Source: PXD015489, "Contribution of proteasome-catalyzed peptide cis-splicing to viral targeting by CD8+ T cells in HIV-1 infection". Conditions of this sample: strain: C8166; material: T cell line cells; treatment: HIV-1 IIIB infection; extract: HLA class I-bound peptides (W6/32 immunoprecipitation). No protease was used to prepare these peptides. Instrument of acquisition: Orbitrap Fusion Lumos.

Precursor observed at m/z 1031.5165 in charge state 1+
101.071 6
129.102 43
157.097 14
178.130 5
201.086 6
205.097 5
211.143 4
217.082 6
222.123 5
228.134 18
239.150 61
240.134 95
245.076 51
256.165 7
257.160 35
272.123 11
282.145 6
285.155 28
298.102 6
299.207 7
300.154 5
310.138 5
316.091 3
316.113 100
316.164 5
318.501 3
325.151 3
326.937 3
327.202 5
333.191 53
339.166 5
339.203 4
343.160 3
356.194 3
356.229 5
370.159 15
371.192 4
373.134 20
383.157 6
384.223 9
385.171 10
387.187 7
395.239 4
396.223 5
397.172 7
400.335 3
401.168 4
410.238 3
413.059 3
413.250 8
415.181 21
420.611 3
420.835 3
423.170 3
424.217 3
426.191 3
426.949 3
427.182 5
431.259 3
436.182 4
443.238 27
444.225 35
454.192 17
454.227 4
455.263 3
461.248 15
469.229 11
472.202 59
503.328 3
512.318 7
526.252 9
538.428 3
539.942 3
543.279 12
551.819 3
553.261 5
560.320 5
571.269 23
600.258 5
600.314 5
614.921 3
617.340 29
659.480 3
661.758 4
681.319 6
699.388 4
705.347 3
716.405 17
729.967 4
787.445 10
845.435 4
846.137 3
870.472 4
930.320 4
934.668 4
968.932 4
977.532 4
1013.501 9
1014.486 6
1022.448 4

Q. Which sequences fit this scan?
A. DEAVGVQKW (firm)

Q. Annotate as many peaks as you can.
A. 205.097 [y1] | 333.191 [y2] | 461.248 [y3] | 560.320 [y4] | 617.340 [y5] | 716.405 [y6] | 787.445 [y7] | 245.076 [b2] | 316.113 [b3] | 415.181 [b4] | 472.202 [b5] | 571.269 [b6] | 443.238 [y3-H2O] | 600.314 [y5-NH3] | 699.388 [y6-NH3] | 397.172 [b4-H2O] | 454.192 [b5-H2O] | 553.261 [b6-H2O] | 681.319 [b7-H2O] | 217.082 [a2] | 387.187 [a4] | 543.279 [a6] | 1013.501 [prec-H2O] | 1014.486 [prec-NH3] | 228.134 [int(AVG)] | 256.165 [int(VGV)] | 282.145 [int(EAV-H2O)] | 285.155 [int(GVQ)] | 300.154 [int(EAV)] | 327.202 [int(AVGV)] | 356.229 [int(VQK)] | 384.223 [int(VGVQ)] | 413.250 [int(GVQK)] | 101.071 [immonium Q]

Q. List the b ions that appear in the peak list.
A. b2, b3, b4, b5 and b6.

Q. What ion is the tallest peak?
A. What appears at m/z 316.113 is b3, namely the first 3 residues (DEA), charge 1+.

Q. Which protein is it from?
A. Bridge-like lipid transfer protein family member 2 (BLTP2, Q14667), residues 839 to 847.